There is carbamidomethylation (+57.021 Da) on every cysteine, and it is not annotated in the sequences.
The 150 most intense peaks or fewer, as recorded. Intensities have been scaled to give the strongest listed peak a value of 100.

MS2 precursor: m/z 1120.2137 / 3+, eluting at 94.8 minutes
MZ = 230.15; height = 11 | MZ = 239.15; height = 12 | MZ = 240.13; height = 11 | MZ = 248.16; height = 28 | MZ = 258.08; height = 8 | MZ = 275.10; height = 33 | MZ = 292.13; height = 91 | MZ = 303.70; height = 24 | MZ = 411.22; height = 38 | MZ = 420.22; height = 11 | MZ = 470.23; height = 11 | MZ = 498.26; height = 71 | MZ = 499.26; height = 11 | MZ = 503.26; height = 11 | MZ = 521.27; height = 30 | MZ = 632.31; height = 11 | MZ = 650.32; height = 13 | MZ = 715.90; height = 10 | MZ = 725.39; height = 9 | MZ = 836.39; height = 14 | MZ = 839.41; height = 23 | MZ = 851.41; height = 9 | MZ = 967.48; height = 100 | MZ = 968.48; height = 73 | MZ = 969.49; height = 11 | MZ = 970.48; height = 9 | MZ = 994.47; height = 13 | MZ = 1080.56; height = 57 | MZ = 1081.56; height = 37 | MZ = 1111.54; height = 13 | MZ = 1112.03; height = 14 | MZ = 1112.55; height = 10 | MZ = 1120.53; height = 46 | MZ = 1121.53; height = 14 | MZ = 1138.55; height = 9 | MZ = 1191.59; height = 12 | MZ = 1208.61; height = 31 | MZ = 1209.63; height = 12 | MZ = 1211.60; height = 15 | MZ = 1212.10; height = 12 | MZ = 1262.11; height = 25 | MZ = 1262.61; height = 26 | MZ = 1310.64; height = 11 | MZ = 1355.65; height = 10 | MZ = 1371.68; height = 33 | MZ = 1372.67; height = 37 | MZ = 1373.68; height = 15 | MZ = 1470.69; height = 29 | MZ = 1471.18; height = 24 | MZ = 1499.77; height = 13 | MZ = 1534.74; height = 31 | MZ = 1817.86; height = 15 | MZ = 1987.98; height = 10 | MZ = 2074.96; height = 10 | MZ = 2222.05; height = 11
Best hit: YQKTEWTSIFSGLDSDKYQ(+0.98)IGANNISYTK
Posterior probability: 35%
Fragment ions:
m/z 230.15: y2-H2O
m/z 248.16: y2
m/z 275.10: b2-NH3
m/z 292.13: b2
m/z 411.22: y3
m/z 420.22: b3
m/z 498.26: y4
m/z 499.26: y4 13C
m/z 503.26: b4-H2O
m/z 521.27: b4
m/z 632.31: b5-H2O
m/z 650.32: b5
m/z 725.39: y6
m/z 836.39: b6
m/z 839.41: y7
m/z 967.48: y9
m/z 968.48: y9 13C
m/z 969.49: y9 13C2
m/z 970.48: y9 13C3
m/z 994.47: y18++
m/z 1080.56: y10
m/z 1081.56: y10 13C
m/z 1111.54: y20++
m/z 1112.03: y20++ 13C
m/z 1191.59: y11-H2O
m/z 1211.60: y22++
m/z 1212.10: y22++ 13C
m/z 1262.11: y23++
m/z 1262.61: y23++ 13C
m/z 1355.65: y12-NH3
m/z 1371.68: b11
m/z 1372.67: y12
m/z 1373.68: y12 13C
m/z 1817.86: y16
m/z 1987.98: y18
m/z 2074.96: y19
m/z 2222.05: y20

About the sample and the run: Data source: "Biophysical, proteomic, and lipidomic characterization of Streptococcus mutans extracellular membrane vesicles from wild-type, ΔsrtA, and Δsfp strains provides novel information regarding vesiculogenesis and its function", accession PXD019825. Organism: Streptococcus mutans serotype C. The sample: material: cytoplasmic membrane; medium: Terleckyj defined medium; genotype: srtA deletion. Protease: trypsin. The data come from Q Exactive HF.